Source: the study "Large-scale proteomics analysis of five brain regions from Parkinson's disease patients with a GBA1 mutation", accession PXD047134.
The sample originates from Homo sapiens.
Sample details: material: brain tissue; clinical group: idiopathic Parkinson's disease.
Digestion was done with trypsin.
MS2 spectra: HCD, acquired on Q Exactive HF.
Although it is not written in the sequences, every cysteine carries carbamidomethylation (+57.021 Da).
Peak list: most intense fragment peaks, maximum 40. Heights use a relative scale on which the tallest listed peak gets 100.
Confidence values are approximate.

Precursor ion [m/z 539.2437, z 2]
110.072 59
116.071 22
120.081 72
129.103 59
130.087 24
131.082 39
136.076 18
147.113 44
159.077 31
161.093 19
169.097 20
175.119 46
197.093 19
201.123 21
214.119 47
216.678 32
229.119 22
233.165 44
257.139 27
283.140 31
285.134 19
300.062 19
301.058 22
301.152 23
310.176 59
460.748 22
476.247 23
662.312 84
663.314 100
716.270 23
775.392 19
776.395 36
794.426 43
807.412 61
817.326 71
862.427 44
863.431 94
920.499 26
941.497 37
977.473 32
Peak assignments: imm. H (110.072), imm. F (120.081), y1 (175.119), a2 (233.165), y5 (716.270), y6 (817.326)
Rank 1: FLTCDEHR
Match confidence: 0.90
Modified residues: only the fixed ones
Elemental formula: C45H68N14O15S
Precursor mass error: +1.8 ppm
Bonds covered: 3 of 7
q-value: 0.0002
Protein: Inositol 1,4,5-trisphosphate-gated calcium channel ITPR1 (ITPR1, Q14643)
Observed mass: 1076.473 Da
Likely co-fragmented peptide: VNSLGETAER, charge 2, m/z 538.27; its peaks: b2 (214.119), b3 (301.152), y4 (476.247), y6 (662.312), y7 (775.392), y8 (862.427)